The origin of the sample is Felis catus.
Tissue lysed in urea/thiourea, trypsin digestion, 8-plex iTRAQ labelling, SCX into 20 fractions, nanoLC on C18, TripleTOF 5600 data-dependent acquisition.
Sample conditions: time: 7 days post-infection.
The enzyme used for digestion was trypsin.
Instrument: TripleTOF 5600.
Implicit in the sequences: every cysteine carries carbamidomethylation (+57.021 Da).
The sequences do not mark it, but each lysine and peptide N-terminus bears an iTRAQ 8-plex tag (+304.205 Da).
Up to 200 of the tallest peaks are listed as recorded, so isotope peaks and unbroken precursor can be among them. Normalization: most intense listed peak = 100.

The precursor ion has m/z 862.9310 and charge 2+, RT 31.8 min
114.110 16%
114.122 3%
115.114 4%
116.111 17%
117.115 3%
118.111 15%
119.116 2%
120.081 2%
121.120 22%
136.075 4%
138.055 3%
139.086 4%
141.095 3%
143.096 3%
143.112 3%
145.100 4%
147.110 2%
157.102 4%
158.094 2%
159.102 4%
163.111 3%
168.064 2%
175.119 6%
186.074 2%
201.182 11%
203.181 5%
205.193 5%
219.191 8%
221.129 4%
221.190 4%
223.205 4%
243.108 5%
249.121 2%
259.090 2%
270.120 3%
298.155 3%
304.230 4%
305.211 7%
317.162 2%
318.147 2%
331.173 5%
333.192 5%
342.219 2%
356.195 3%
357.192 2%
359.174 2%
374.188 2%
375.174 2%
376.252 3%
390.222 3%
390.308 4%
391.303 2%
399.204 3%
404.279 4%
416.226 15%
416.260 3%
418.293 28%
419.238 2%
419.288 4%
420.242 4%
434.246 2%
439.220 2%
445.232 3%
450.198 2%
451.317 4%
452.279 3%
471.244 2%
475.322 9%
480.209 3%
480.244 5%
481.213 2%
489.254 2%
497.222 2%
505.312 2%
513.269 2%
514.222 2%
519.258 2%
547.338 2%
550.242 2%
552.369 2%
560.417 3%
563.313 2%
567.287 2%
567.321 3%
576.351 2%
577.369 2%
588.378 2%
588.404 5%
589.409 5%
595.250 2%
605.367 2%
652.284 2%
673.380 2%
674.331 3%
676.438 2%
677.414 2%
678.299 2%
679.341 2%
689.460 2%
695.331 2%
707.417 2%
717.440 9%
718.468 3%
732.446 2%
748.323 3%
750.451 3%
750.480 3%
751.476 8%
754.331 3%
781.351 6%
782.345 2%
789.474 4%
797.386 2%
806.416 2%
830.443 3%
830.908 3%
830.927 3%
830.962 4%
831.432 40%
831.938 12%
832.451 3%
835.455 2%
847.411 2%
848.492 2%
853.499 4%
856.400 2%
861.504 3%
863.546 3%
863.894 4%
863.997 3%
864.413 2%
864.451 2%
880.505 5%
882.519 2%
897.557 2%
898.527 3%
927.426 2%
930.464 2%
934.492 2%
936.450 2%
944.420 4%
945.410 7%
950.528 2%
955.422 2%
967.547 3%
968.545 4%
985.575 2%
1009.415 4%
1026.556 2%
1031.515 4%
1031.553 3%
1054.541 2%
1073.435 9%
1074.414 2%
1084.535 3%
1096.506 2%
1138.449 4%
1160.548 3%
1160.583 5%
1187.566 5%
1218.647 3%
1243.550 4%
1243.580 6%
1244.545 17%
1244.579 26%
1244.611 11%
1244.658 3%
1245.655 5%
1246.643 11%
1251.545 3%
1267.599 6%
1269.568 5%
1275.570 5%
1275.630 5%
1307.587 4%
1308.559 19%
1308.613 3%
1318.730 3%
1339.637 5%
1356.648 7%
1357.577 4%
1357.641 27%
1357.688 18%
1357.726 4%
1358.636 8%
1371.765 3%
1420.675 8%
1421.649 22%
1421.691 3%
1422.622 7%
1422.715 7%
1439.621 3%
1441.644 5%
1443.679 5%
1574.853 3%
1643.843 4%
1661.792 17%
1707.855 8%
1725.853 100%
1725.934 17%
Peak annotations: 175.119 -> y1 +R, 333.192 -> y3 +AS, 595.250 -> y5 +DM[Oxidation], 1307.587 -> y11, 418.293 -> b1 +L, 475.322 -> b2 +G, 588.404 -> b3 +L, 717.440 -> b4 +E, 880.505 -> b5 +Y, 967.547 -> b6 +S, 1245.655 -> b8 +YD, 158.094 -> y1-17, 416.226 -> y4-64, 781.351 -> y7-64, 944.420 -> y8-64, 390.308 -> a1, 560.417 -> a3, 830.927 -> p-64(2+), 136.075 -> imm(Y), 305.211 -> whole tag, 114.110 -> tag reporter, 114.122 -> tag reporter, 115.114 -> tag reporter, 116.111 -> tag reporter, 117.115 -> tag reporter, 118.111 -> tag reporter, 119.116 -> tag reporter, 121.120 -> tag reporter
Match: LGLEYSYDM[Oxidation]ASR [90%]
Mods: oxidation on M9
Formula: C68[13C]7H117N18[15N]O25S
Precursor error: +4.7 ppm
Backbone bonds with an ion: 10 of 11
From protein: Phospholipase B-like (PLBD1, A0ABI7ZFE1)
Position in protein: 440-451